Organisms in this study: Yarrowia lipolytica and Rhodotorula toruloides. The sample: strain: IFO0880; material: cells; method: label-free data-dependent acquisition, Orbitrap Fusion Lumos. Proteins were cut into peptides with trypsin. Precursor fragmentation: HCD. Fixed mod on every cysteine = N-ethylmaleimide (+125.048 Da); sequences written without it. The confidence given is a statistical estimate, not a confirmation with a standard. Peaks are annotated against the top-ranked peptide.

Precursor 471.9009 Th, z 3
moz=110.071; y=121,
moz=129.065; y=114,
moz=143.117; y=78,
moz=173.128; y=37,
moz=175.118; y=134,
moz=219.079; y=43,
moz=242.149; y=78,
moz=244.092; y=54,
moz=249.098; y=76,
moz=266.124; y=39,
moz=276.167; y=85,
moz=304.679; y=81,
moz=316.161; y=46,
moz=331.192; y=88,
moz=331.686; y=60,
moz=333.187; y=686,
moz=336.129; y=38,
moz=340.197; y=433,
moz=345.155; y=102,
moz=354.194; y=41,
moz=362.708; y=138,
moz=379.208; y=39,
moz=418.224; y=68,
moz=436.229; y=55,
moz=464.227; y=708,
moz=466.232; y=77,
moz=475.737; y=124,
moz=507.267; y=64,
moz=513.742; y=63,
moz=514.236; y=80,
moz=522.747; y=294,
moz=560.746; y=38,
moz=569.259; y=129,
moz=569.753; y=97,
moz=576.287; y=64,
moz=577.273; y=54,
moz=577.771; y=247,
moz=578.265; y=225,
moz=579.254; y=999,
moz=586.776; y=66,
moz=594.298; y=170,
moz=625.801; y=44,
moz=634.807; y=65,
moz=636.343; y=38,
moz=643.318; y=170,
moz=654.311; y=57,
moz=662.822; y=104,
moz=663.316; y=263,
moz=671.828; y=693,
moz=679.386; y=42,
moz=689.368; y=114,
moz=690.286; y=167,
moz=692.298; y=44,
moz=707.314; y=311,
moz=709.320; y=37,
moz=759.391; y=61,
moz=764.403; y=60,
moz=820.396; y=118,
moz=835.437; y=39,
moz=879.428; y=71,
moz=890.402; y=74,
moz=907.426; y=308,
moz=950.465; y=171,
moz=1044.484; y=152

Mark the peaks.
imm H (110.07), b2 (129.07), y1 (175.12), b3 (242.15), internal QD (244.09), internal QH (266.12), y2 (276.17), y3-17 (316.16), y3 (333.19), y6-18^2 (345.16), b7^2 (354.19), internal LQH (379.21), b8^2 (418.22), internal GLQH (436.23), y4 (464.23), b9^2 (475.74), b5 (507.27), y9-18^2 (513.74), y9-17^2 (514.24), y9^2 (522.75), b6-18 (576.29), b6-17 (577.27), y10-18^2 (577.77), y10-17^2 (578.27), y5 (579.25), y10^2 (586.78), b6 (594.30), y11-17^2 (634.81), y11^2 (643.32), y12-18^2 (662.82), y12-17^2 (663.32), y12^2 (671.83), b7-18 (689.37), y6-17 (690.29), y6 (707.31), y7 (820.40), b8 (835.44), y8-17 (890.40), y8 (907.43), b9 (950.47), y9 (1044.48)

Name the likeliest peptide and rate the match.
AGLQHSLQDMGTR
How sure: 99%